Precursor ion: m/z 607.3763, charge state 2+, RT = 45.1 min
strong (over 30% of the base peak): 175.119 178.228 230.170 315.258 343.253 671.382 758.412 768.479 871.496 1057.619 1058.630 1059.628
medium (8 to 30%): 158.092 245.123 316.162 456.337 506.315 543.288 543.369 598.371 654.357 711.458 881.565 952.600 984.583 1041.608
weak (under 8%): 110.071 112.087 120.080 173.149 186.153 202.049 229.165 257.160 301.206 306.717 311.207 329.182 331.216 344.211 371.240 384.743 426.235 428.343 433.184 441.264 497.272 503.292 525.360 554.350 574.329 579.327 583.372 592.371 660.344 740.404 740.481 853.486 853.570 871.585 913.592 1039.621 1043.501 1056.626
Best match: [TMT6plex]-LLSPAGLASR
Conf.: 0.99
Other possibilities: none
Error: -1.0 ppm
Share of listed intensity explained: 58%
Backbone bonds with an ion: 9 of 9
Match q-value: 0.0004
Measured neutral mass: 1212.738 Da
Residues whose order the peaks leave open: none
Assignments: 230.170 is cleaved tag | 871.496 is y9 | 768.479 is b6 | 343.253 is b1 | 758.412 is y8 | 175.119 is y1 | 671.382 is y7 | 315.258 is a1 | 543.369 is b3 | 456.337 is b2 | 881.565 is b7 | 598.371 is precursor-H2O++ | 711.458 is b5 | 245.123 is y2-NH3 | 952.600 is b8 | 158.092 is y1-NH3 | 316.162 is y3-NH3 | 654.357 is y7-NH3 | 853.570 is a7 | 112.087 is Imm-R-NH3 | 428.343 is a2 | 503.292 is y5 | 525.360 is b3-H2O | 740.404 is y8-H2O | 497.272 is internal PAGLAS | 574.329 is y6 | 853.486 is y9-H2O | 740.481 is a6 | 329.182 is internal GLAS

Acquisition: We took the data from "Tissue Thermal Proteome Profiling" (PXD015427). Source species: Rattus norvegicus. Enzyme used for proteolysis: trypsin. MS instrument: Q Exactive | fragmentation: HCD.